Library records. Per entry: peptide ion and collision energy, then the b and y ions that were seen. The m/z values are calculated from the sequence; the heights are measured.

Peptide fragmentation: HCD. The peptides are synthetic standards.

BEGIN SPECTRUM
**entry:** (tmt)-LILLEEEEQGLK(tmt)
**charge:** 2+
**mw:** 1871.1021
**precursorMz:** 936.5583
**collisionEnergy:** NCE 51
mass/charge,Rel. Int. (%),Ion
343.254,100,b1
376.276,12,y1
456.338,47,b2
489.360,2,y2
546.381,4,y3
569.422,21,b3
682.506,5,b4
811.549,4,b5
940.592,1,b6
END SPECTRUM

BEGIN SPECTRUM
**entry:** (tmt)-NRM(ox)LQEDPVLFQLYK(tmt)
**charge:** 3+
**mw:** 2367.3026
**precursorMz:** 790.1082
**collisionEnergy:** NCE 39
mass/charge,Rel. Int. (%),Ion
250.661,5,b2²⁺
270.173,2,y2²⁺
344.213,5,b1
376.276,83,y1
444.750,2,b5²⁺
500.314,2,b2
509.271,5,b6²⁺
539.339,100,y2
566.785,81,b7²⁺
615.311,29,b8²⁺
652.423,57,y3
664.845,24,b9²⁺
721.387,12,b10²⁺
780.482,26,y4
794.921,2,b11²⁺
927.550,29,y5
1040.634,10,y6
1132.562,5,b7
1236.755,14,y8
END SPECTRUM

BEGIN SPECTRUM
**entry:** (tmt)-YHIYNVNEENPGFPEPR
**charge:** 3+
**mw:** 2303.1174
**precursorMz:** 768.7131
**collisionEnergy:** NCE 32
mass/charge,Rel. Int. (%),Ion
175.119,30,y1
249.637,2,y4²⁺
265.650,11,b2²⁺
272.172,50,y2
322.192,38,b3²⁺
393.234,12,b1
400.208,15,y7²⁺
403.724,22,b4²⁺
460.745,93,b5²⁺
498.267,57,y4
510.279,31,b6²⁺
530.292,80,b2
567.301,22,b7²⁺
631.822,26,b8²⁺
643.377,56,b3
645.336,16,y5
696.343,14,b9²⁺
702.357,24,y6
753.365,14,b10²⁺
799.410,100,y7
806.440,21,b4
913.453,36,y8
920.483,31,b5
1019.551,26,b6
1042.495,24,y9
1133.594,7,b7
1171.538,15,y10
1285.581,22,y11
1384.649,6,y12
1391.679,5,b9
1505.722,6,b10
END SPECTRUM

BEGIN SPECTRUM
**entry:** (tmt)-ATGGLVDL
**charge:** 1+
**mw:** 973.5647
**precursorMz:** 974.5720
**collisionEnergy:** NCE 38
mass/charge,Rel. Int. (%),Ion
247.129,3,y2
301.207,68,b1
402.255,36,b2
459.276,28,b3
516.303,100,y5
629.382,61,b5
728.450,16,b6
843.477,25,b7
END SPECTRUM

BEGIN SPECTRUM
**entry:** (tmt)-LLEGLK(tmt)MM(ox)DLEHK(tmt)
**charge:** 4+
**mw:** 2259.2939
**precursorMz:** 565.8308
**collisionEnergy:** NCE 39
mass/charge,Rel. Int. (%),Ion
257.171,100,y2²⁺
321.692,10,y3²⁺
343.254,16,b1
376.276,90,y1
378.234,20,y4²⁺
435.748,3,y5²⁺
456.338,12,b2
509.265,1,y6²⁺
513.335,72,y2
556.876,86,b6²⁺
559.314,2,y10³⁺
574.786,1,y7²⁺
585.381,12,b3
622.396,26,b7²⁺
629.016,1,b12³⁺
640.023,1,y12³⁺
642.402,38,b4
695.914,3,b8²⁺
753.427,29,b9²⁺
755.486,8,b5
809.969,5,b10²⁺
870.488,4,y5
874.491,7,b11²⁺
END SPECTRUM

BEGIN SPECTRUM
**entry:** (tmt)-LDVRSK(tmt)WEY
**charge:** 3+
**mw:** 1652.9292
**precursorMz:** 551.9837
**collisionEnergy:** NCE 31
mass/charge,Rel. Int. (%),Ion
343.254,1,b1
458.281,52,b2
557.350,1,b3
598.835,100,y7²⁺
941.493,2,y5
END SPECTRUM

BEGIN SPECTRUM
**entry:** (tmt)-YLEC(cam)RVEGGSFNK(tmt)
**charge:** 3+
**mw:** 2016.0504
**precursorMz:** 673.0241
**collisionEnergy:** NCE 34
mass/charge,Rel. Int. (%),Ion
376.276,100,y1
393.234,68,b1
476.250,17,b5²⁺
490.319,43,y2
506.318,53,b2
590.305,13,b7²⁺
611.841,5,y9²⁺
635.360,81,b3
637.387,22,y3
690.843,6,b10²⁺
691.856,26,y10²⁺
724.419,14,y4
756.377,5,y11²⁺
781.441,17,y5
795.391,23,b4
812.919,12,y12²⁺
821.398,10,b12²⁺
838.462,47,y6
967.505,33,y7
1066.573,22,y8
1641.789,7,b12
END SPECTRUM

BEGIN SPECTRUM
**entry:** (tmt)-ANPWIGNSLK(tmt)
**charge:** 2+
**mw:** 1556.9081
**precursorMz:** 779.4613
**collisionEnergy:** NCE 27
mass/charge,Rel. Int. (%),Ion
301.207,41,b1
376.276,40,y1
415.250,100,b2
489.360,10,y2
512.303,9,b3
523.813,1,y7²⁺
572.340,7,y8²⁺
576.392,13,y3
629.361,6,y9²⁺
690.435,9,y4
698.382,28,b4
747.456,75,y5
811.466,39,b5
860.540,22,y6
868.488,6,b6
982.531,5,b7
1046.620,6,y7
1069.563,5,b8
1143.672,32,y8
1182.647,5,b9
1257.715,10,y9
END SPECTRUM

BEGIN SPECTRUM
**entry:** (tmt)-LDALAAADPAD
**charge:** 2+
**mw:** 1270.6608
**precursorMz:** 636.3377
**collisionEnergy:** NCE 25
mass/charge,Rel. Int. (%),Ion
205.082,3,y2
302.135,100,y3
417.162,16,y4
458.281,2,b2
488.199,1,y5
529.318,2,b3
559.236,2,y6
630.273,2,y7
642.402,11,b4
713.440,18,b5
784.477,12,b6
855.514,18,b7
970.541,82,b8
END SPECTRUM

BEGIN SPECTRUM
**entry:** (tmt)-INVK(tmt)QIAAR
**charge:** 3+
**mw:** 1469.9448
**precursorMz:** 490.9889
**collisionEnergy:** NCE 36
mass/charge,Rel. Int. (%),Ion
175.119,100,y1
246.156,7,y2
317.193,11,y3
343.254,25,b1
430.277,9,y4
457.315,77,b4²⁺
458.301,22,y6²⁺
507.835,19,y7²⁺
521.345,98,b5²⁺
556.366,13,b3
558.336,11,y5
564.856,54,y8²⁺
577.887,60,b6²⁺
613.405,78,b7²⁺
648.924,54,b8²⁺
915.594,4,y6
1014.662,2,y7
1128.705,3,y8
END SPECTRUM

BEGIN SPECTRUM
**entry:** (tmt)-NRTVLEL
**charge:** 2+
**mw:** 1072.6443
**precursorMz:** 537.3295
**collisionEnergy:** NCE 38
mass/charge,Rel. Int. (%),Ion
132.102,17,y1
261.145,11,y2
344.213,4,b1
350.719,23,b4²⁺
374.229,3,y3
407.261,36,b5²⁺
471.782,100,b6²⁺
500.314,4,b2
601.362,1,b3
700.430,7,b4
730.446,3,y6
813.514,8,b5
942.557,7,b6
END SPECTRUM

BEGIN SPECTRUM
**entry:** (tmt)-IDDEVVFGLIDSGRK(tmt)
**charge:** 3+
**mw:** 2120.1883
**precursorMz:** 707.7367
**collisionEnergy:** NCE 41
mass/charge,Rel. Int. (%),Ion
266.692,1,y2²⁺
295.203,3,y3²⁺
338.719,100,y4²⁺
343.254,16,b1
376.276,35,y1
396.232,5,y5²⁺
452.774,4,y6²⁺
458.281,28,b2
509.316,3,y7²⁺
537.827,6,y8²⁺
573.308,48,b3
589.398,3,y3
611.361,12,y9²⁺
660.896,7,y10²⁺
676.430,29,y4
702.351,59,b4
710.430,4,y11²⁺
774.951,9,y12²⁺
791.457,9,y5
801.419,55,b5
832.464,6,y13²⁺
873.467,3,b14²⁺
889.978,5,y14²⁺
900.488,30,b6
904.541,7,y6
1017.625,3,y7
1047.556,6,b7
1074.647,14,y8
1104.578,13,b8
1217.661,3,b9
1221.715,12,y9
1320.784,7,y10
1419.852,1,y11
1445.773,1,b11
END SPECTRUM

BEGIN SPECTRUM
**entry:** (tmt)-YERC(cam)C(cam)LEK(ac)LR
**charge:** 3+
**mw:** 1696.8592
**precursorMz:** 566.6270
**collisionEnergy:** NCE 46
mass/charge,Rel. Int. (%),Ion
175.119,100,y1
288.203,17,y2
339.692,14,b3²⁺
393.234,36,b1
419.708,5,b4²⁺
458.309,35,y3
499.723,15,b5²⁺
510.752,2,y7²⁺
522.276,33,b2
556.265,8,b6²⁺
587.351,39,y4
588.802,4,y8²⁺
620.786,24,b7²⁺
653.324,4,y9²⁺
678.377,5,b3
700.435,23,y5
838.408,2,b4
860.466,14,y6
1020.497,13,y7
1240.565,4,b7
END SPECTRUM